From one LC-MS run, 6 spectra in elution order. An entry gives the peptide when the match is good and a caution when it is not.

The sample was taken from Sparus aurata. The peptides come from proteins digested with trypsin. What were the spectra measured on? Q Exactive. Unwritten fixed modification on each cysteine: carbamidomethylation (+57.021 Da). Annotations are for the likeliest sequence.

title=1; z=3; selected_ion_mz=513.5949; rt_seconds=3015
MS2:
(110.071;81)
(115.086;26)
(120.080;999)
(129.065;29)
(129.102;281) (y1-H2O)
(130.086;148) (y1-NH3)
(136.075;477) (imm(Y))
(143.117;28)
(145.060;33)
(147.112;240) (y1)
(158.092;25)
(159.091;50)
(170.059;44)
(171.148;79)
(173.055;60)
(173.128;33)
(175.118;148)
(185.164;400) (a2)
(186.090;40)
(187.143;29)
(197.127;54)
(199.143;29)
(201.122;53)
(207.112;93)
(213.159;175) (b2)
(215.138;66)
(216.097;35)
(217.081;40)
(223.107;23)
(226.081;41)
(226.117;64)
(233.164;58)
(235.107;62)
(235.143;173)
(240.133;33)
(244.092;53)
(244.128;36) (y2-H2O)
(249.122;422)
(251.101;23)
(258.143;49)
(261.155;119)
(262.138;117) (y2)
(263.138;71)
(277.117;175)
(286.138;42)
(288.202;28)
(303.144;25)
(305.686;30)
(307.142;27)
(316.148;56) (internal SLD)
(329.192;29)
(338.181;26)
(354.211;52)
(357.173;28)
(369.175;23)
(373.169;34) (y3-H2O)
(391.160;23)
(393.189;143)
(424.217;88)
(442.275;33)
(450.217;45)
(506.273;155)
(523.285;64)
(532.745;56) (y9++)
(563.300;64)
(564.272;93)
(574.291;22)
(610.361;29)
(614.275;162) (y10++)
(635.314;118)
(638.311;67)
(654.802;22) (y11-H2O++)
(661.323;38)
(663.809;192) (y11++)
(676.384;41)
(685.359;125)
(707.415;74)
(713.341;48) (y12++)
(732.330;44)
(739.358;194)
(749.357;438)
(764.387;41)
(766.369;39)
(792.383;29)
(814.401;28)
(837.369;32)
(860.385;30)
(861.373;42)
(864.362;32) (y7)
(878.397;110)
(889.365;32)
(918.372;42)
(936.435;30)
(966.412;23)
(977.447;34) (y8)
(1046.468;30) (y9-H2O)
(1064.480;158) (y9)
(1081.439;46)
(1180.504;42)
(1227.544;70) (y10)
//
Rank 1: IVVYSLDRSDEDK [0.99]
PTMs: none
Molecular formula: C66H107N17O25
Residues whose order the peaks leave open: D7-E11
Likely interfering peptide: FENELAM[Oxidation]R [z=2] - y1 175.12, b2 277.12, b3 391.16, y3 393.19, y4 506.27, y5 635.31, y6 749.36, y7 878.40

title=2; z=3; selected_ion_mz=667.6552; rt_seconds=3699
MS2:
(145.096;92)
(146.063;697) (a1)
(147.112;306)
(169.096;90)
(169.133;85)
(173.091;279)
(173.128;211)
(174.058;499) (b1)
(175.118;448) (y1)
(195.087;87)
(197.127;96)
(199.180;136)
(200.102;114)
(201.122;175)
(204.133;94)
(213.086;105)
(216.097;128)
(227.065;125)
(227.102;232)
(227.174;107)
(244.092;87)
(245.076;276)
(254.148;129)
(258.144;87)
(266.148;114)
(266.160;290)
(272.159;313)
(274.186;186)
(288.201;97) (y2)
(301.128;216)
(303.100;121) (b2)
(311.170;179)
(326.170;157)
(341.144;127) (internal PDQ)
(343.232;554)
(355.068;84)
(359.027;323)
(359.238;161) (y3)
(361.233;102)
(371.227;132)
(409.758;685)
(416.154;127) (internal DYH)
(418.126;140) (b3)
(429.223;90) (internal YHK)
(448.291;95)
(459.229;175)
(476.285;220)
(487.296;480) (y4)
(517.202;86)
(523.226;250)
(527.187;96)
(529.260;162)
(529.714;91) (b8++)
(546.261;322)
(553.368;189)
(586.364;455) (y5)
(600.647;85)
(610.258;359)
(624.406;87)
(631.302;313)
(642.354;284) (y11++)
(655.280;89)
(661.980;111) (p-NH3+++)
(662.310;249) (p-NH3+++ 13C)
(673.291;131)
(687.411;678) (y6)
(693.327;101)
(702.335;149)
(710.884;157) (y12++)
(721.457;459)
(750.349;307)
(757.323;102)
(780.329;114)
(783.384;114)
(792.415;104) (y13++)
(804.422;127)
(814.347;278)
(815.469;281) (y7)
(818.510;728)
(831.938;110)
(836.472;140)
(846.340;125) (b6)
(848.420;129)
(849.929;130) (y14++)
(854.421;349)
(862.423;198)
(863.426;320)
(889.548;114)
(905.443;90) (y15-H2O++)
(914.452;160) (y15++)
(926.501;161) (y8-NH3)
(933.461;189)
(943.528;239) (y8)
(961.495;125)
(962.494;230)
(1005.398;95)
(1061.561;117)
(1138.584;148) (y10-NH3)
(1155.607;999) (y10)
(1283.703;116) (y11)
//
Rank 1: [Acetyl]-MEDYHKPDQQTVQALR [0.99]
PTMs: acetylation on the N-terminus
Molecular formula: C85H133N25O29S
Residues whose order the peaks leave open: P7-D8

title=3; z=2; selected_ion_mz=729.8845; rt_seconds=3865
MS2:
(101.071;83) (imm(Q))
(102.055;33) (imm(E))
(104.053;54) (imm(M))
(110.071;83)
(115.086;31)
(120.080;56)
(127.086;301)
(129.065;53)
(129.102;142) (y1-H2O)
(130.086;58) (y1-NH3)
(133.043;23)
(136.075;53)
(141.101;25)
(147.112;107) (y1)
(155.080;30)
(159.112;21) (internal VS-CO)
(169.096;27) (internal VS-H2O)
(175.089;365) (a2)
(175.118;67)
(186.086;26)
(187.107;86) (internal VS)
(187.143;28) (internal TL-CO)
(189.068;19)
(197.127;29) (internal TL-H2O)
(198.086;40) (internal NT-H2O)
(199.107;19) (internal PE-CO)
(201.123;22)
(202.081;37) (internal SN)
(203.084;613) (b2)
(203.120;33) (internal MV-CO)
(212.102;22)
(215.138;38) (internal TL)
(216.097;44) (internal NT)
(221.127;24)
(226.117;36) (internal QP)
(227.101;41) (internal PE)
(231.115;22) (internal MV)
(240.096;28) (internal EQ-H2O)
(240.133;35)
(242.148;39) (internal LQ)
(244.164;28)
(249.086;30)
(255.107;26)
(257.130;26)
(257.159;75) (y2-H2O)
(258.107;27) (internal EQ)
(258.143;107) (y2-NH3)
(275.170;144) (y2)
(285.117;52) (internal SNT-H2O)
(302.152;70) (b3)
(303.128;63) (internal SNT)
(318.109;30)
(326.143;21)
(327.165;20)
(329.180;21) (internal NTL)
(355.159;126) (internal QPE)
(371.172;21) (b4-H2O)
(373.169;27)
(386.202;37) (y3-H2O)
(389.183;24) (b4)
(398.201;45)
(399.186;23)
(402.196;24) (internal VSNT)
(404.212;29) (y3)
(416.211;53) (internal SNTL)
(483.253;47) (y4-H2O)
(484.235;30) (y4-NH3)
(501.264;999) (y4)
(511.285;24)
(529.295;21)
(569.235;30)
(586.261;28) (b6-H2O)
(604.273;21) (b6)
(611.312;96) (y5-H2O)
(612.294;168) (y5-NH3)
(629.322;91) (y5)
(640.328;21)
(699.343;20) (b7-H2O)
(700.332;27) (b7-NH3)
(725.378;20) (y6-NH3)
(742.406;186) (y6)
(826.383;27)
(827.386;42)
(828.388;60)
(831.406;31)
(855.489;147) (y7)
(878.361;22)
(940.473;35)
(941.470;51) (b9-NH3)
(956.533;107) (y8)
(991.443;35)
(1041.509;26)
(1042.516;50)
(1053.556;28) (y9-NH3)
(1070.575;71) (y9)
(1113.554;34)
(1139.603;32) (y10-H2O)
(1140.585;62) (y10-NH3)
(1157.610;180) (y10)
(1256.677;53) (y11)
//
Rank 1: AMVSNTLLQPEQK [0.50]; else AMVSNTLIQPEQK [0.50]
The sequence fits with Ile and with Leu.

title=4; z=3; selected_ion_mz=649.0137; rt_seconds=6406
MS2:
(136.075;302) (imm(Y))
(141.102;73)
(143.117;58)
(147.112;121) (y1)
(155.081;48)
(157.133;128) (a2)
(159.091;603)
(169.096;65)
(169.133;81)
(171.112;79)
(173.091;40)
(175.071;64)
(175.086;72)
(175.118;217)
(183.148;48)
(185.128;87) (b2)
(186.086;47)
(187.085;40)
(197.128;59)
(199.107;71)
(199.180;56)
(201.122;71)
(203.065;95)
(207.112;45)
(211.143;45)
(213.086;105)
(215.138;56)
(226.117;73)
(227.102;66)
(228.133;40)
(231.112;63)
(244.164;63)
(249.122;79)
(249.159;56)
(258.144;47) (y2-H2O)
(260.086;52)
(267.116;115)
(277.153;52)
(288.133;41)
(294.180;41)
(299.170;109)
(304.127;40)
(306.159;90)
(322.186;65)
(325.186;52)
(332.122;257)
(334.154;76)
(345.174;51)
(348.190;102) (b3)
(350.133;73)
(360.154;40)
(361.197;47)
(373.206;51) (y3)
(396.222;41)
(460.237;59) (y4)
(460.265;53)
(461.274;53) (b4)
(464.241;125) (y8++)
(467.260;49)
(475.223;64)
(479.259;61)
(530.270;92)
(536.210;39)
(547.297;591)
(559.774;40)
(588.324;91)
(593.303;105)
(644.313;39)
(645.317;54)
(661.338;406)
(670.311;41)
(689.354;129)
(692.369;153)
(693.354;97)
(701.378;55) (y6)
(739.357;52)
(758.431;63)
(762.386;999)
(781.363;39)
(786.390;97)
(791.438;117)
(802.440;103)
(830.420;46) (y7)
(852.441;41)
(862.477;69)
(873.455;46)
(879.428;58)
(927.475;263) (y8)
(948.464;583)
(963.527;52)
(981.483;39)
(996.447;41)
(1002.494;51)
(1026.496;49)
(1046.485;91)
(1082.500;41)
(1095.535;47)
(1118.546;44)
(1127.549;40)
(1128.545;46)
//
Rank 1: ALYLIATNGTPELQSPEK [0.90]
PTMs: none
Molecular formula: C87H141N21O29
Residues whose order the peaks leave open: A1-L2, I5-T10, L13-Q14, P16-E17

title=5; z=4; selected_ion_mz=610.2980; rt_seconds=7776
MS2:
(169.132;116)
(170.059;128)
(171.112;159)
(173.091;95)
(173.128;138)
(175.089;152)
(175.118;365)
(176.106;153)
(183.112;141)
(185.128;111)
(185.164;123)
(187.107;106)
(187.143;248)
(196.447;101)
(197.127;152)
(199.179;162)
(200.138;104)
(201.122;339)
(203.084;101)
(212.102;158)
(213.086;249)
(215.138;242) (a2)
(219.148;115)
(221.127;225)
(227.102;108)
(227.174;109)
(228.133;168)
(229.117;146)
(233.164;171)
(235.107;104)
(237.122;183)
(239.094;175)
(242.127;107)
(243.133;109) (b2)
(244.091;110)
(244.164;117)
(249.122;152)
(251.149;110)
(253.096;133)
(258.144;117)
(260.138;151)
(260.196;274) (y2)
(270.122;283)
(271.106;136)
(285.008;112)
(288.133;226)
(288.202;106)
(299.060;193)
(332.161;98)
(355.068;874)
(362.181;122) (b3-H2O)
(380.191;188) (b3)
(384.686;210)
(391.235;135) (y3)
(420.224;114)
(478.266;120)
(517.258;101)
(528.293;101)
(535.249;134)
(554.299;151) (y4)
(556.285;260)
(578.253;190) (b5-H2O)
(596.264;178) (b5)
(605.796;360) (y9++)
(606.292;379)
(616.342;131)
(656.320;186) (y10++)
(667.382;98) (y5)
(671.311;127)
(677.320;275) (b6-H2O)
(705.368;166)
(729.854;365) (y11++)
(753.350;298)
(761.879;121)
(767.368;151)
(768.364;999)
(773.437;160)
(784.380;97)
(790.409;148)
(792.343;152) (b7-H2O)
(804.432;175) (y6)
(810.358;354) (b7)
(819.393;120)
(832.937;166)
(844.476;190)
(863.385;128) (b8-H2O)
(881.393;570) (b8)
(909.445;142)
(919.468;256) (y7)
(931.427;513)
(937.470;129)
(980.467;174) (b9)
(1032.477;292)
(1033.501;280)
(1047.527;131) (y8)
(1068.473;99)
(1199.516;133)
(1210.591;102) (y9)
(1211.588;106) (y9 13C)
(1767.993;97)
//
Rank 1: ELHSEVDAVFTYQDHLYMIK [0.99]
PTMs: none
Molecular formula: C111H164N26O34S
Residues whose order the peaks leave open: E1-L2, S4-E5, V6-D7, I19-K20

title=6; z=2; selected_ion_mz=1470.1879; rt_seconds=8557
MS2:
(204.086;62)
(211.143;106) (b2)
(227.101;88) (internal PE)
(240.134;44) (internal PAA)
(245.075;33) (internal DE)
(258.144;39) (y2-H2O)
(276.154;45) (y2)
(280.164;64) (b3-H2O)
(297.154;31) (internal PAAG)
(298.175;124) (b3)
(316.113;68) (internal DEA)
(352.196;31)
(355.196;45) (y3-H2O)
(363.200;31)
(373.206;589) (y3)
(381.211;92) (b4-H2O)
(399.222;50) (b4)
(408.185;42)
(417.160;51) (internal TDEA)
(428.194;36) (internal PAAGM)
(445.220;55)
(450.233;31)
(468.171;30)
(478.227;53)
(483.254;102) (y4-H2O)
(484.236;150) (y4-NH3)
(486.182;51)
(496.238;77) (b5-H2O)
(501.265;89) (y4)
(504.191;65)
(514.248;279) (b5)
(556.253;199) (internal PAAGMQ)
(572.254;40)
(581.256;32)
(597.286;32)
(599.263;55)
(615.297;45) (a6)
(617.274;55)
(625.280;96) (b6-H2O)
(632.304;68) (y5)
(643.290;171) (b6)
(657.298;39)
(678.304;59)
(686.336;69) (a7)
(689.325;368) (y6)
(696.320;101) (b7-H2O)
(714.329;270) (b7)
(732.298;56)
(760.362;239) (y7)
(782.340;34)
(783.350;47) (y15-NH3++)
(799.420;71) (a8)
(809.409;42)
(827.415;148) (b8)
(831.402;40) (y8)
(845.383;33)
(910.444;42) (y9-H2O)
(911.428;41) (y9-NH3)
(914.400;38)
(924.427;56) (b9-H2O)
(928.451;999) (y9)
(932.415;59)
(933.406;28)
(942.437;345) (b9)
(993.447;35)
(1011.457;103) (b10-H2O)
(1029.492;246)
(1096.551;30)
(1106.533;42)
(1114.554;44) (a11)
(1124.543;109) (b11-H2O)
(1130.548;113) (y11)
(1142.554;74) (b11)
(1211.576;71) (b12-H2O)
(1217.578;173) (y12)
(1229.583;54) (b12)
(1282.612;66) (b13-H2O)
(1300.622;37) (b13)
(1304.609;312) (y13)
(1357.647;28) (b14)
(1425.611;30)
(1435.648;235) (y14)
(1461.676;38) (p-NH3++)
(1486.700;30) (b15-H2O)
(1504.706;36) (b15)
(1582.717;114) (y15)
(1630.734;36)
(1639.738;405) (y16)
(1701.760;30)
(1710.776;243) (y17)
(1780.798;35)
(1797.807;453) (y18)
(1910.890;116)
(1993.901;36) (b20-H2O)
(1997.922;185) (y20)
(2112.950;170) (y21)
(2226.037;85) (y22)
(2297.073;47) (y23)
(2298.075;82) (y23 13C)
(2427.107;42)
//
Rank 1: PLSTDEALDSLSAGFMSSTTPAAGMQPEK [0.90]
PTMs: none
Molecular formula: C124H199N31O47S2
Residues whose order the peaks leave open: P1-L2, S10-L11, E28-K29